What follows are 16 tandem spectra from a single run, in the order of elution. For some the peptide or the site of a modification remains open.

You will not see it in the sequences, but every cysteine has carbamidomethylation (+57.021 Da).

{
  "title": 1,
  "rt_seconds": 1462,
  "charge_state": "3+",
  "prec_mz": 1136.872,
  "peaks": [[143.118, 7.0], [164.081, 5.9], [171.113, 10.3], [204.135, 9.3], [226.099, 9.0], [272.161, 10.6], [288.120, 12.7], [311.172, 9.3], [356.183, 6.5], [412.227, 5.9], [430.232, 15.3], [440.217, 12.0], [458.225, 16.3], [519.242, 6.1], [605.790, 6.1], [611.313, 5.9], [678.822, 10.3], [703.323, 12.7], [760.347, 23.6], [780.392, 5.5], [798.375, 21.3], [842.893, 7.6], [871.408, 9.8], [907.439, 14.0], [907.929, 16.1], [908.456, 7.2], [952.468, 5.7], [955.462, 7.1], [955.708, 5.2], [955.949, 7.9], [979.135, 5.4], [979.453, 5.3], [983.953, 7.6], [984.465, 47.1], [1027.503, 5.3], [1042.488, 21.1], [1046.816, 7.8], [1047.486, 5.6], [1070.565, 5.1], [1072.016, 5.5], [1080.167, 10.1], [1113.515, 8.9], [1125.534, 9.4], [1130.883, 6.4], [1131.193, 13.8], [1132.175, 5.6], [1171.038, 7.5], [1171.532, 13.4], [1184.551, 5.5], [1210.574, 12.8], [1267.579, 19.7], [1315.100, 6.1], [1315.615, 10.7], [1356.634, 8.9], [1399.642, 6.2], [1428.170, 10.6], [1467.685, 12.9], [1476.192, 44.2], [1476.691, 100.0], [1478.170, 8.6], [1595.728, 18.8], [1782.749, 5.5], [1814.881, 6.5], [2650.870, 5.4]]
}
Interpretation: unassigned

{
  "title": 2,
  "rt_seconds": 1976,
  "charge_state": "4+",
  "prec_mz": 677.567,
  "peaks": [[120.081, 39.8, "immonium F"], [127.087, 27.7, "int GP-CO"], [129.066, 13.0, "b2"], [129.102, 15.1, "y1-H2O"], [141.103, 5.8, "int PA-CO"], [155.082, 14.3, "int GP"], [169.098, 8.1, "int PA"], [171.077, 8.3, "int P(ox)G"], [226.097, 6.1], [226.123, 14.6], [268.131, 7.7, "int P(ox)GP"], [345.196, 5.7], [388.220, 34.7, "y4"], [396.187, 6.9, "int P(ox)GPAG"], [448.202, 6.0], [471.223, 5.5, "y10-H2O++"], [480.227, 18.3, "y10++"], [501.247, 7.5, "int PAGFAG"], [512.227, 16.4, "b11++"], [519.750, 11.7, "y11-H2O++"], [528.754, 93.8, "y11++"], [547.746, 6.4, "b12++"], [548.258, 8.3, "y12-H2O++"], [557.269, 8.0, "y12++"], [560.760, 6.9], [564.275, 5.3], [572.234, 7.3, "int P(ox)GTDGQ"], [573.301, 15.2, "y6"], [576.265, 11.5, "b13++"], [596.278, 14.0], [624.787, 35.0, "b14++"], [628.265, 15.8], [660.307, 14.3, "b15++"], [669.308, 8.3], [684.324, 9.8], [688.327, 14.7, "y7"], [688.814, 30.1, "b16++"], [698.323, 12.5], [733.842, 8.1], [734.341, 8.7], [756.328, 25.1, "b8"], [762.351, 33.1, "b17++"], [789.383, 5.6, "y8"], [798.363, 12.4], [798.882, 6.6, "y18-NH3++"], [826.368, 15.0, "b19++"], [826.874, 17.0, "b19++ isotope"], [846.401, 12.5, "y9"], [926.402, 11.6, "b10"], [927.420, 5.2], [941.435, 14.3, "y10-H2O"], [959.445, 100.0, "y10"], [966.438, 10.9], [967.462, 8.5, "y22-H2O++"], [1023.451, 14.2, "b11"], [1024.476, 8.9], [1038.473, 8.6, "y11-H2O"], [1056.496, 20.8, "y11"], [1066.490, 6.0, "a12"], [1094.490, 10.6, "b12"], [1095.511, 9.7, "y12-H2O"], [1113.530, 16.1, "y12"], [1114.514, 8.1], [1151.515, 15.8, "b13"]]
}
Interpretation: GAP(ox)GDRGEP(ox)GPAGPAGFAGPP(ox)GTDGQP(ox)GAK
Conf.: more likely than not

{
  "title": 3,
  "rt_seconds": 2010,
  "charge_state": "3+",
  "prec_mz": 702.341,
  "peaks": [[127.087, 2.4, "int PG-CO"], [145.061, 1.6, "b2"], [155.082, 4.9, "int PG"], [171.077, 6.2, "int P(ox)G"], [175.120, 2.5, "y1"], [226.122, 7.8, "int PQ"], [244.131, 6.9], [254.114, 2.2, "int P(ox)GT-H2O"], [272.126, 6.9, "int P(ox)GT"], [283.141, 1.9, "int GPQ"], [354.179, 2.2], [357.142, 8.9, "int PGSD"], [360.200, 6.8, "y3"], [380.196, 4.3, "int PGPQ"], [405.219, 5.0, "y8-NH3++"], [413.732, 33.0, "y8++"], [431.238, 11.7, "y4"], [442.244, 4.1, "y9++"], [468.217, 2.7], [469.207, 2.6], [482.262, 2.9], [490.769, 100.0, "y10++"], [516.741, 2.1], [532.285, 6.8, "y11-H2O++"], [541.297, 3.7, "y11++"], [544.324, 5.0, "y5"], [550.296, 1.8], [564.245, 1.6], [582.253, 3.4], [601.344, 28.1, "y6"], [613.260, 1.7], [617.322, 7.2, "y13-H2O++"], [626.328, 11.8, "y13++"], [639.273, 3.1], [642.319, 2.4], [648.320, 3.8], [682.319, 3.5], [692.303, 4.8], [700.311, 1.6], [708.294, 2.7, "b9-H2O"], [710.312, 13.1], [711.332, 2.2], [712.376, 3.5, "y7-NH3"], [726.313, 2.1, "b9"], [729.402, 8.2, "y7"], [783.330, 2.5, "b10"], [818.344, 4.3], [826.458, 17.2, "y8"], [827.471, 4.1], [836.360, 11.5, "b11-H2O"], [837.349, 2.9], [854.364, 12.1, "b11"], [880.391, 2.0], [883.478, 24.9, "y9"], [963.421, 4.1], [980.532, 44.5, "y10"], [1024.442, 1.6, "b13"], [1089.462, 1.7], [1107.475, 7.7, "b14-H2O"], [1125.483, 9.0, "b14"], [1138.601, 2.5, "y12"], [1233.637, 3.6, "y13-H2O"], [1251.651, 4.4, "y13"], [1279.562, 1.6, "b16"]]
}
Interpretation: GSPGSDGPAGAP(ox)GTPGPQGIAGQR
Conf.: highly likely
Share of listed intensity explained: 84%
Cleavages seen: 15 of 23
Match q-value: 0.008
Protein: Collagen alpha-1(I) chain isoform X1 (COL1A1, A0A6J0TM70)

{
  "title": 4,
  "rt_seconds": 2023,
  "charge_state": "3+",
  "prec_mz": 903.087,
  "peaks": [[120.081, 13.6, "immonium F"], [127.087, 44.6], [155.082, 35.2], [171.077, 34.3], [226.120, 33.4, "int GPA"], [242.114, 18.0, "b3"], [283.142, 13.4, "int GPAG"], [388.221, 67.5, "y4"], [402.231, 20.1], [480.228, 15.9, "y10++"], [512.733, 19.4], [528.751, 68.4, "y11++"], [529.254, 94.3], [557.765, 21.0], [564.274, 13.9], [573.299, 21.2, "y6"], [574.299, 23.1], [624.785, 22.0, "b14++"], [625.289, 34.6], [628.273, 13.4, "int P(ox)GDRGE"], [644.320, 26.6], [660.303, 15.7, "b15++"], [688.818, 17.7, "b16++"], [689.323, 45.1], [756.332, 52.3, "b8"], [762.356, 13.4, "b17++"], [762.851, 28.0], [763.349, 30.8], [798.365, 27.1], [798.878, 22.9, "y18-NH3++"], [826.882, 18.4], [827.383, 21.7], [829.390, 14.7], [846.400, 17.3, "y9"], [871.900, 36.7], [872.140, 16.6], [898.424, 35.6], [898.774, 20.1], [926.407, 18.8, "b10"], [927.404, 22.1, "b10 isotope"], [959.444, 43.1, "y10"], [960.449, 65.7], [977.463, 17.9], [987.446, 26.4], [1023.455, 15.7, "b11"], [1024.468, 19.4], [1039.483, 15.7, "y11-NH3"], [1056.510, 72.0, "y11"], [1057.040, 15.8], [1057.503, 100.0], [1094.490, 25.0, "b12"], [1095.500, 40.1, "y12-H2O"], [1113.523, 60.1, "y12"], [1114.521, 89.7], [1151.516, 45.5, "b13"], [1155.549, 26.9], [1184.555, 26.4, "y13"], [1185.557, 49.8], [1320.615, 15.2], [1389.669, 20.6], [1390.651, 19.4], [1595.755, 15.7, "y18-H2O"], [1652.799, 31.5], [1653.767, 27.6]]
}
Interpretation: GAP(ox)GDRGEP(ox)GPAGPAGFAGPP(ox)GTDGQP(ox)GAK
Conf.: about even

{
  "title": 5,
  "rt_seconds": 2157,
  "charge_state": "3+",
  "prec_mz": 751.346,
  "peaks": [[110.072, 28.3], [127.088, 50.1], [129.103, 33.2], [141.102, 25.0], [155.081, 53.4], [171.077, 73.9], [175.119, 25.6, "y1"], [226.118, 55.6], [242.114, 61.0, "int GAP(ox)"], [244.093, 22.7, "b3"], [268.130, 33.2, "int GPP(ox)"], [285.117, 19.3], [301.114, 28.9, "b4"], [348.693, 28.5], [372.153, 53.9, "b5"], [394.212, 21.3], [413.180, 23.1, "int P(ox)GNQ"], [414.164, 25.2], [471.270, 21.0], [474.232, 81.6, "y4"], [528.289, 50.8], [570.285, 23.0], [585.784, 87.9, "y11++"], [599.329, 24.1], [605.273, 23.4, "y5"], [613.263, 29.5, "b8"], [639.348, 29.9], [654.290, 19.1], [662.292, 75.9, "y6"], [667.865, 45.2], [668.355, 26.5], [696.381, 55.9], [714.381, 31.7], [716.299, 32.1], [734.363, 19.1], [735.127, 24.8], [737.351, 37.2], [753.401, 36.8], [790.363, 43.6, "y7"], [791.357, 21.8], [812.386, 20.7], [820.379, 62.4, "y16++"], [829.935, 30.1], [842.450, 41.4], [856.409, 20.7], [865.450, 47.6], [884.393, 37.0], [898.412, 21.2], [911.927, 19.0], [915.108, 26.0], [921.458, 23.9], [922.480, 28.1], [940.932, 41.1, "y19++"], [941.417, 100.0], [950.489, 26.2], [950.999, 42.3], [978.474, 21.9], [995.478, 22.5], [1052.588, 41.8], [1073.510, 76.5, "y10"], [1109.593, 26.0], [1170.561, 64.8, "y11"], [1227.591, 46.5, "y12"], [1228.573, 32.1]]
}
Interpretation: GDAGAP(ox)GAP(ox)GNQGPP(ox)GLQGMP(ox)GER
Conf.: more likely than not

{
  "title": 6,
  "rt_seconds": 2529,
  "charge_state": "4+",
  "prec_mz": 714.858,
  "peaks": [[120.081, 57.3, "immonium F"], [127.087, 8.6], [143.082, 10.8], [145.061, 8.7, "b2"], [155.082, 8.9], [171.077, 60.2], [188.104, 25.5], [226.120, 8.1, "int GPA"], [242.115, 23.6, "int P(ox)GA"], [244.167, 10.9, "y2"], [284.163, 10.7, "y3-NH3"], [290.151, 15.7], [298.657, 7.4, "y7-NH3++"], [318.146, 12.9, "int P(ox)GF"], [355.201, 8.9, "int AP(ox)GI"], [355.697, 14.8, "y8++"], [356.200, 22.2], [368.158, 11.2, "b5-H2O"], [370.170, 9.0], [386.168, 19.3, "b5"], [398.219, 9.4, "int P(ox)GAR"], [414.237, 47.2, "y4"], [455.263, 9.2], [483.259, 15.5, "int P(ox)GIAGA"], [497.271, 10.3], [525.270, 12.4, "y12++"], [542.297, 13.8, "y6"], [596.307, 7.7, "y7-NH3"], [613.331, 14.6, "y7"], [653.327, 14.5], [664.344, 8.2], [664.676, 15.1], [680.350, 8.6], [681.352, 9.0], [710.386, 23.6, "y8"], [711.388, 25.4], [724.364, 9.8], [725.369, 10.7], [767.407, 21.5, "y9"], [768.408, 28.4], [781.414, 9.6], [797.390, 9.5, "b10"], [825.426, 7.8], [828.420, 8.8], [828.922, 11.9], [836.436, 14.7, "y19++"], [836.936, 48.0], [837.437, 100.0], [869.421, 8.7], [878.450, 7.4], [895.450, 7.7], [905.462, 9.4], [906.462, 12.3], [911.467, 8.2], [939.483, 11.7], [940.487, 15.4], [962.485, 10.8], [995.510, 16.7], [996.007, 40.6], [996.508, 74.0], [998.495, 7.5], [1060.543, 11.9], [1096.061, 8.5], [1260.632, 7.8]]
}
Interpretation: GSP(ox)GAP(ox)GIAGAP(ox)GFP(ox)GARGPAGPQGPAGAP(ox)GPK
Conf.: less likely

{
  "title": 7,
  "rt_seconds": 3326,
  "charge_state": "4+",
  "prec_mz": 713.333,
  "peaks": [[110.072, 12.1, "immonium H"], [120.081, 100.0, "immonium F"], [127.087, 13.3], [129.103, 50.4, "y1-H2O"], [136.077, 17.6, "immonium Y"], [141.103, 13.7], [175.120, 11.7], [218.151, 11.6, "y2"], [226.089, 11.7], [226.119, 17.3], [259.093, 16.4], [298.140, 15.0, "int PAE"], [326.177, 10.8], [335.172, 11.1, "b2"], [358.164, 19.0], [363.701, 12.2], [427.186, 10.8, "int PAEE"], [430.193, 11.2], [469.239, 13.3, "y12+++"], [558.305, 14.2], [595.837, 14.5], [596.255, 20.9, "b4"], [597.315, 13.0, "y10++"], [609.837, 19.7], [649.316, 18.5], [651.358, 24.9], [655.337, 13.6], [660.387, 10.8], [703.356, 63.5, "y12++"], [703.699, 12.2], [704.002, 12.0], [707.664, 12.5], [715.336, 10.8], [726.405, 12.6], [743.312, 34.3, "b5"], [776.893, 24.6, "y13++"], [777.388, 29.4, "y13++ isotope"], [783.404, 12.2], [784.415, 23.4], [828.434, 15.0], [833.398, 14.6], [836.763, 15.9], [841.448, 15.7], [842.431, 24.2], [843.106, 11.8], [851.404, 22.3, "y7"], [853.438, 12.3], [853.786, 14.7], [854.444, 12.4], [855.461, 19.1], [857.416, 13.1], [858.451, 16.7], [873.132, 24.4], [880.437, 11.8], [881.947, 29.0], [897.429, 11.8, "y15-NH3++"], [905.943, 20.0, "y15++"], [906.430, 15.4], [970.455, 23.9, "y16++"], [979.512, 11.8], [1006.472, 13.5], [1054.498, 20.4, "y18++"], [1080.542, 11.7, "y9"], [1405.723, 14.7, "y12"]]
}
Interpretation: YK(carb)M(ox)NFPAEEEFPDLTKHNNHMAK
Conf.: more likely than not
Other contenders: (carb)-YKM(ox)NFPAEEEFPDLTKHNNHMAK (less likely)
Protein: Creatine kinase M-type (CKM, A0A6J0T6F6)

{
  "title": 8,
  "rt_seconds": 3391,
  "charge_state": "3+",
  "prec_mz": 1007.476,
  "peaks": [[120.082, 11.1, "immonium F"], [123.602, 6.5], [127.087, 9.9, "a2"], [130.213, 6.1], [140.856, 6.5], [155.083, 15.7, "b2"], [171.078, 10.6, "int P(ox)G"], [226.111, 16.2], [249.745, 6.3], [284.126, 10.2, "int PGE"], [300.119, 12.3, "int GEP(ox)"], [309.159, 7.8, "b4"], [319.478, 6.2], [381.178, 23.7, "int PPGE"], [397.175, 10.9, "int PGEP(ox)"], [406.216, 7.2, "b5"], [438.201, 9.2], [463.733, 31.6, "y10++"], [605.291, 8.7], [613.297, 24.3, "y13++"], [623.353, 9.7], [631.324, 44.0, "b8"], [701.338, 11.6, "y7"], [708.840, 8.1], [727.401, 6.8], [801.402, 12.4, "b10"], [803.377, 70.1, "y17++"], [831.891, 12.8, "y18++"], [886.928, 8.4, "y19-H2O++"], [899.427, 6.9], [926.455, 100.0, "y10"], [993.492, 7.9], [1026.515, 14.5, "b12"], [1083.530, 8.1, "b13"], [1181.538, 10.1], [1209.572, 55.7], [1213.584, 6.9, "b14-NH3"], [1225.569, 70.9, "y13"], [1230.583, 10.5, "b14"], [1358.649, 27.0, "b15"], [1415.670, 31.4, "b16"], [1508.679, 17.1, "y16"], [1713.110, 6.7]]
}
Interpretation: GPPGPPGAP(ox)GPQGFQGPPGEP(ox)GEPGASGPMGPR
Conf.: less likely
Other contenders: GPPGPPGAP(ox)GPQGFQGPP(ox)GEPGEPGASGPMGPR (less likely)

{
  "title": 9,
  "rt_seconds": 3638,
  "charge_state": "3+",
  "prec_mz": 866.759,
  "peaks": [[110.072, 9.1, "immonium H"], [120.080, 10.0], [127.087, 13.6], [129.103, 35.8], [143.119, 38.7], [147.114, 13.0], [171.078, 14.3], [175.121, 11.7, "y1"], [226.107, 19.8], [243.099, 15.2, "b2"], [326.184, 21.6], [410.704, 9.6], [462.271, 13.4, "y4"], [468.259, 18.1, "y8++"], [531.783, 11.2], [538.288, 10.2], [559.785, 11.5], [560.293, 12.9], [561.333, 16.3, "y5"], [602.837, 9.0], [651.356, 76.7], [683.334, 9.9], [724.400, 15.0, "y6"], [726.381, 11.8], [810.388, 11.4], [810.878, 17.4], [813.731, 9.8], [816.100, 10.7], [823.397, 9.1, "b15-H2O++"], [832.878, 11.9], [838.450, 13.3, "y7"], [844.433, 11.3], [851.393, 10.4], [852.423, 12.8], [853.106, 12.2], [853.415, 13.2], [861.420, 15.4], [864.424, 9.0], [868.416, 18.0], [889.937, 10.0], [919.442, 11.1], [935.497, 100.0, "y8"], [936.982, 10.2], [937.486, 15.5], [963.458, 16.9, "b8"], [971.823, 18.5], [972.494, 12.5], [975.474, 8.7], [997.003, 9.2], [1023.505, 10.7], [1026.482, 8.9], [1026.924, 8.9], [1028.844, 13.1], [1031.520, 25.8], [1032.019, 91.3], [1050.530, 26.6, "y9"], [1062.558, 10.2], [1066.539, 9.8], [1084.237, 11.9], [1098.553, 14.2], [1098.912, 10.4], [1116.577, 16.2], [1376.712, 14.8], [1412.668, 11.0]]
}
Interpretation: (+26)-TDLNHENLKGGDDLDPNYVLSSR
Conf.: less likely

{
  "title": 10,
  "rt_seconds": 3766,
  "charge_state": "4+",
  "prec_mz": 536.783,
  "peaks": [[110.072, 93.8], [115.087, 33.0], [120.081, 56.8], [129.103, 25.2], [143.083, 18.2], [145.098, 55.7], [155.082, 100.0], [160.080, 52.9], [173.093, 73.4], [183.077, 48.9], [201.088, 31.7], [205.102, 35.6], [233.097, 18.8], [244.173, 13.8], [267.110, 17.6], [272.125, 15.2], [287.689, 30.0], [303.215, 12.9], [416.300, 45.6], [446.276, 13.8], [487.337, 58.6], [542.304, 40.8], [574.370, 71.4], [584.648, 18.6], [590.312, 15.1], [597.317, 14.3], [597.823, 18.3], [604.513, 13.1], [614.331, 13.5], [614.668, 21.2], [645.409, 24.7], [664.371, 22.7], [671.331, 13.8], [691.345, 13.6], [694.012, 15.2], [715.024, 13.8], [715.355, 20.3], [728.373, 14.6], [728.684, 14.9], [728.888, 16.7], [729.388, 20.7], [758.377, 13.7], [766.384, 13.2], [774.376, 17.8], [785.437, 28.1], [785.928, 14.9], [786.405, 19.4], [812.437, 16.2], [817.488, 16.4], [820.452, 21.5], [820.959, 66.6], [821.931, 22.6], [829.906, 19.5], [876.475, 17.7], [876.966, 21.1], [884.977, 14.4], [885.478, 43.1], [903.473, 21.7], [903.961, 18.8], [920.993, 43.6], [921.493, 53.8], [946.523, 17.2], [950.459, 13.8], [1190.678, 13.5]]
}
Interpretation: unknown

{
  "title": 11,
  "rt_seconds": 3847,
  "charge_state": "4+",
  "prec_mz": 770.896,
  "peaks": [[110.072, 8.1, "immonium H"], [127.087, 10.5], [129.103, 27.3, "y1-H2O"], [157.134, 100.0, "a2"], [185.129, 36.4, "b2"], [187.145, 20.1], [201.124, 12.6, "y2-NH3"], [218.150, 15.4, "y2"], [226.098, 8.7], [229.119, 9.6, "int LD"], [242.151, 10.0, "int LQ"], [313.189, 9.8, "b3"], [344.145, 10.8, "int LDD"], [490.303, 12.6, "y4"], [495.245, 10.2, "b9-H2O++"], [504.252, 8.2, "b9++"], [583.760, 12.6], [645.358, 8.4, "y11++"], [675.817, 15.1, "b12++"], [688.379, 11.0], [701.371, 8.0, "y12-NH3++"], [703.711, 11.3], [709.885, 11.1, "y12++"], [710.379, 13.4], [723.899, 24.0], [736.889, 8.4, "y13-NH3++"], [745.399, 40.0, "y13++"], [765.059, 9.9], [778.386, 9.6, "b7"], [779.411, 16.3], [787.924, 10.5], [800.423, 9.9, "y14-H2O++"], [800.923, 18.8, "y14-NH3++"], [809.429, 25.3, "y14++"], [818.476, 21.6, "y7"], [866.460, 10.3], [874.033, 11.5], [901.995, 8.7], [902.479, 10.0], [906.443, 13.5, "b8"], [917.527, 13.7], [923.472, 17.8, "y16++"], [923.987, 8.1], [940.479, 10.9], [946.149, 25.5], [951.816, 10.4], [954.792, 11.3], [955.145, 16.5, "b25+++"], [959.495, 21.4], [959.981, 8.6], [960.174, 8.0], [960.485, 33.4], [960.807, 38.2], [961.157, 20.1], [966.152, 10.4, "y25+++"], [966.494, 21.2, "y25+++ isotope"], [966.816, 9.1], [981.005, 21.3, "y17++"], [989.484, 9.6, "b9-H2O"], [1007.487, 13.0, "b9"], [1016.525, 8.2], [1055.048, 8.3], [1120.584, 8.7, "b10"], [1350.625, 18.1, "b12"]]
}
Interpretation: ALQEAHQQTLDDLQAEEDKVNTLTK(carb)AK
Conf.: highly likely
Share of listed intensity explained: 58%
Cleavages seen: 15 of 26
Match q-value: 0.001

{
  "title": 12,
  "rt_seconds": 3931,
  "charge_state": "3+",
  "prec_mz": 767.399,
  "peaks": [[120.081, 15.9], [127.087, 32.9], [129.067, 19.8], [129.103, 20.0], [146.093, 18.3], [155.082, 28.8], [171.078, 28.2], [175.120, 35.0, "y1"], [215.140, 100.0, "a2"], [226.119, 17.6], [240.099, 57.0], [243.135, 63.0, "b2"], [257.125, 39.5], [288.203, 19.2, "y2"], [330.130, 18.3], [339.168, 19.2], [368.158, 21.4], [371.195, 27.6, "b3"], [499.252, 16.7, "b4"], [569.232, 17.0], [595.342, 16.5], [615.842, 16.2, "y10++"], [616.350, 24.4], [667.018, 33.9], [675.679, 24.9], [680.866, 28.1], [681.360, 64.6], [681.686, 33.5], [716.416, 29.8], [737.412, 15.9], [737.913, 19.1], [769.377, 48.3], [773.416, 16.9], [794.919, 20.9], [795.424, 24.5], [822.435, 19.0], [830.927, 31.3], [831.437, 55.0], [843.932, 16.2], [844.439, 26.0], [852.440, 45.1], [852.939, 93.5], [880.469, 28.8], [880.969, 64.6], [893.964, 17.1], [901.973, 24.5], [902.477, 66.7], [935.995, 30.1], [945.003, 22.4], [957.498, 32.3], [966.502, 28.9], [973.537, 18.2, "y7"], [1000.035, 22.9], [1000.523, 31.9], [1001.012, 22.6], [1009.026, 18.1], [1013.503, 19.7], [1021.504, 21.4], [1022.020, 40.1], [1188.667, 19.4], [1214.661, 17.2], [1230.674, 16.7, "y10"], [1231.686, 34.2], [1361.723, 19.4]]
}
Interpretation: LEQQVDDLEGSLEQEK(carb)KIR
Conf.: less likely
Other contenders: LEQQVDDLEGSLEQEK(carb)KLR (less likely); LEQQVDDLEGSLEQEKK(carb)IR (less likely)

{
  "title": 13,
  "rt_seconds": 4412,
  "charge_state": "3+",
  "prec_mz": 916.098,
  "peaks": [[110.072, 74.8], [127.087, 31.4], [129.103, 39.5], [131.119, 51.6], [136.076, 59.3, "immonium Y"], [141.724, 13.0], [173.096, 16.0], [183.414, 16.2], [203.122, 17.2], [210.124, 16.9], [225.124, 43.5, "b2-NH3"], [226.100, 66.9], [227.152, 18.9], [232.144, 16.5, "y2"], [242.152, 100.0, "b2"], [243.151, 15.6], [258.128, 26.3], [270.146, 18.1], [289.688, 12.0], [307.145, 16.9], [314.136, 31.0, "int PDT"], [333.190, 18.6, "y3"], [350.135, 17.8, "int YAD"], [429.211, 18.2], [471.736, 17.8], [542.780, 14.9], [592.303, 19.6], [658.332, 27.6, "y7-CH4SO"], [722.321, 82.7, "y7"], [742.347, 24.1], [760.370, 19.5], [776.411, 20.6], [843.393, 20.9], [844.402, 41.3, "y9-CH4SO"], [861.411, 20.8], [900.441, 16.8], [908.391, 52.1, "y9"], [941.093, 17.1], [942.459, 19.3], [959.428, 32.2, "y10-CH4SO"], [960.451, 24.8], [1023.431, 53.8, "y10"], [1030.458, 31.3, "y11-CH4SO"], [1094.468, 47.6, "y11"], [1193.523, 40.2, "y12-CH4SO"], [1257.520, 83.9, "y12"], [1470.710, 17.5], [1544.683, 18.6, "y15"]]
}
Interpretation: LQPDTPYSVTVSSIYADGEGGQM(ox)TGR picked at isotope +1
Conf.: highly likely
Share of listed intensity explained: 52%
Cleavages seen: 9 of 25
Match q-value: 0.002

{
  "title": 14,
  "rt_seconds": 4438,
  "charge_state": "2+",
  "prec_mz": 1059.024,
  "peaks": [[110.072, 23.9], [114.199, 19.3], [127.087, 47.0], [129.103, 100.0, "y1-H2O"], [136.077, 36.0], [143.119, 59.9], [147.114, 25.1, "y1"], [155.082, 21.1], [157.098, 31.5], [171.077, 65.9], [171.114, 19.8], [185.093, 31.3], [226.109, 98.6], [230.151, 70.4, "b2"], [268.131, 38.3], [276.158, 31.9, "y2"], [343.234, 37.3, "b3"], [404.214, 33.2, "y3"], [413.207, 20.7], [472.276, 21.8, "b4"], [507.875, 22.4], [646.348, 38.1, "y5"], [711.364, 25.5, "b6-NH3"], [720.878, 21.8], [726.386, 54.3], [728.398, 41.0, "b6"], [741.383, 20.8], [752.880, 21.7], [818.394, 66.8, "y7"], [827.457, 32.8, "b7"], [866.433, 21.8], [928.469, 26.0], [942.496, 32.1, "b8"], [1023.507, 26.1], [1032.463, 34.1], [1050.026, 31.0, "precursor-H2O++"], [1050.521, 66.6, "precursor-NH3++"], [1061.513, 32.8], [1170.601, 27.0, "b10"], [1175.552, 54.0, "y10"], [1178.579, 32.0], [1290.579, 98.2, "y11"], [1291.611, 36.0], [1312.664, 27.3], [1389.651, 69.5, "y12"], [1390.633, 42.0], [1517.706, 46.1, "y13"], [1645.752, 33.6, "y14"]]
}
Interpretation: TKLEQQVDDLEGS(fo)LEQEK
Conf.: highly likely
Share of listed intensity explained: 51%
Cleavages seen: 13 of 17
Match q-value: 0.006

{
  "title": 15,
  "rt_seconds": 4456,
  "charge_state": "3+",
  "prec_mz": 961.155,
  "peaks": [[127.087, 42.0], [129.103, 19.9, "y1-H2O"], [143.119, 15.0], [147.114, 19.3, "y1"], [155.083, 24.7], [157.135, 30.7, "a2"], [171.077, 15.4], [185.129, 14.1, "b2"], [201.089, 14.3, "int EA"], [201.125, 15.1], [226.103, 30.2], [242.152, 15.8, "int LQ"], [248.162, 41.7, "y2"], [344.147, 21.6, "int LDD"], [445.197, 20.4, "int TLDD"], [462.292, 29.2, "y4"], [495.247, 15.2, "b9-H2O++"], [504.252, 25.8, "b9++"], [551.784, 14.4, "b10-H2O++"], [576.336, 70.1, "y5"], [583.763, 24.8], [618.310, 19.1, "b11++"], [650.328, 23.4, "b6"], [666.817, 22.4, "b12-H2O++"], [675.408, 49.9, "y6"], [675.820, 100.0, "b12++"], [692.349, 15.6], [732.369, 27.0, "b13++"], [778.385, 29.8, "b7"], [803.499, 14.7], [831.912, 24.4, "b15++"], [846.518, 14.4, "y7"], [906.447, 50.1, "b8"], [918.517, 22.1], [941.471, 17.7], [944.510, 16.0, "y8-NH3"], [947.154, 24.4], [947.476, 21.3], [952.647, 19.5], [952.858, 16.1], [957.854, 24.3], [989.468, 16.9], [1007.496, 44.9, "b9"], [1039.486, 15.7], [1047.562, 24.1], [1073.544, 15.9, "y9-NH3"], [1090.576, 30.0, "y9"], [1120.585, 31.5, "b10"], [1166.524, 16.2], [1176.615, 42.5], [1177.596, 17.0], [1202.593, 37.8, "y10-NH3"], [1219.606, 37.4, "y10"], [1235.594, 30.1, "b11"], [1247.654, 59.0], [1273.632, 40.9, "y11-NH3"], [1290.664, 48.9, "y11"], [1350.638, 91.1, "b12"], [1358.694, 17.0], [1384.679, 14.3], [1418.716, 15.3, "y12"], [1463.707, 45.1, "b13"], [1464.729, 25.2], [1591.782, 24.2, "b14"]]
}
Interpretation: ALQEAHQQTLDDLQAEEDK(carb)VNTLTK
Conf.: highly likely
Share of listed intensity explained: 67%
Cleavages seen: 18 of 24
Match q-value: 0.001

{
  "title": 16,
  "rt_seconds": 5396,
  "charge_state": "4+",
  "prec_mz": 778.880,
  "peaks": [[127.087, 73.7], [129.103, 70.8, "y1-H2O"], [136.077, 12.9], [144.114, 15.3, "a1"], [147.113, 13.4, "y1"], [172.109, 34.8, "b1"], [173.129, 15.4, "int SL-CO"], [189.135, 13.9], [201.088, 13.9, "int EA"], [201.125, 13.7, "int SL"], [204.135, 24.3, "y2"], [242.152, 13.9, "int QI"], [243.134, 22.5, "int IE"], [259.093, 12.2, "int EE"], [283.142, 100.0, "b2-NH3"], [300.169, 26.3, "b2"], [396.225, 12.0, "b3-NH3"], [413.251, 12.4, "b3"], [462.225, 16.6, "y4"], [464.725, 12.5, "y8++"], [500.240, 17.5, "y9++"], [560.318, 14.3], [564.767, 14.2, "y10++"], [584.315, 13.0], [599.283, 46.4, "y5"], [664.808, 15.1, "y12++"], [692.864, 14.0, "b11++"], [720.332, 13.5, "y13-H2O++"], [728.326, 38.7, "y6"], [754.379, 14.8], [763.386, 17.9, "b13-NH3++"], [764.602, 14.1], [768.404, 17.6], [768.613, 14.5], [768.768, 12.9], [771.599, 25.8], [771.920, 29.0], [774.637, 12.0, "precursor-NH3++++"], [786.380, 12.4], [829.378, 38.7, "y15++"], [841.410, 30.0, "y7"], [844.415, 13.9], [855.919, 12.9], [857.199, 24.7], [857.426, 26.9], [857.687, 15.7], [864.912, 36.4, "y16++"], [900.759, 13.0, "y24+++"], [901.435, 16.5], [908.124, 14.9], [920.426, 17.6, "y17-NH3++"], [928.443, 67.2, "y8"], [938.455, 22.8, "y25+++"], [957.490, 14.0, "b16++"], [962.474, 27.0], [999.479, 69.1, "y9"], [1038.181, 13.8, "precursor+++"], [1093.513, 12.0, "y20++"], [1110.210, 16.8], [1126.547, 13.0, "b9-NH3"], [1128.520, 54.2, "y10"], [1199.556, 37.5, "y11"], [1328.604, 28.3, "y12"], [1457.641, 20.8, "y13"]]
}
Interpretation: (carb)-KQIEQEKSELQASLEEAEASLEHEEGK
Conf.: highly likely
Other contenders: K(carb)QIEQEKSELQASLEEAEASLEHEEGK (less likely)
Share of listed intensity explained: 72%
Cleavages seen: 18 of 26
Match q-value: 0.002

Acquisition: Organisms in this study: Anolis carolinensis and Pogona vitticeps. Experimental condition: material: back skin. The proteins had been digested by trypsin. Instrument: Orbitrap Exploris 480; fragmentation: HCD.